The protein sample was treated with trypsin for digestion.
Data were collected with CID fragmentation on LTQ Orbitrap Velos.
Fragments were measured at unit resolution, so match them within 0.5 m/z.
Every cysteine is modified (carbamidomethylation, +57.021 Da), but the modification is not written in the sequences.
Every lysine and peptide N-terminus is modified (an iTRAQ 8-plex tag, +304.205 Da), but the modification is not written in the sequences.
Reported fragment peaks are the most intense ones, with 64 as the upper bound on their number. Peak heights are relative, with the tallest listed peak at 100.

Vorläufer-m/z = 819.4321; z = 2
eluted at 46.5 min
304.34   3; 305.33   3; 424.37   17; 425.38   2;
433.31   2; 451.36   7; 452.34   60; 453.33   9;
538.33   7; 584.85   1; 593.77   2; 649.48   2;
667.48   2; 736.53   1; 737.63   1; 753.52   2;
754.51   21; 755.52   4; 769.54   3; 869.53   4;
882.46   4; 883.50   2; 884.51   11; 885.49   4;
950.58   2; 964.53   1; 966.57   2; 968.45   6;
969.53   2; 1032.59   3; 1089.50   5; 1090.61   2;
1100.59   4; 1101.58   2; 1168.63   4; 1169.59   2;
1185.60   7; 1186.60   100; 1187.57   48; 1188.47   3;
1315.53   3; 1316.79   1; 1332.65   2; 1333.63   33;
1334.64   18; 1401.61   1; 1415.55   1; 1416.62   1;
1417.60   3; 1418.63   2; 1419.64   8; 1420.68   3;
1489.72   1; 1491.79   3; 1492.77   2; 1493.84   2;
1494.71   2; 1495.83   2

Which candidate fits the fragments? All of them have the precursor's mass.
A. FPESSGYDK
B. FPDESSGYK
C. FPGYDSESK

C. Matches (b and y ions) = 6 for A, 6 for B and 13 for C.

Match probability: 99%
Matched peaks: 451.36 -> y1 | 538.33 -> y2 | 667.48 -> y3 | 754.51 -> y4 | 869.53 -> y5 | 1032.59 -> y6 | 1089.50 -> y7 | 1186.60 -> y8 | 452.34 -> b1 | 769.54 -> b4 | 884.51 -> b5 | 1100.59 -> b7 | 1168.63 -> y8-18 | 424.37 -> a1 | 453.33 -> b1 iso1 | 755.52 -> y4 iso1 | 885.49 -> b5 iso1 | 1090.61 -> y7 iso1 | 1101.58 -> b7 iso1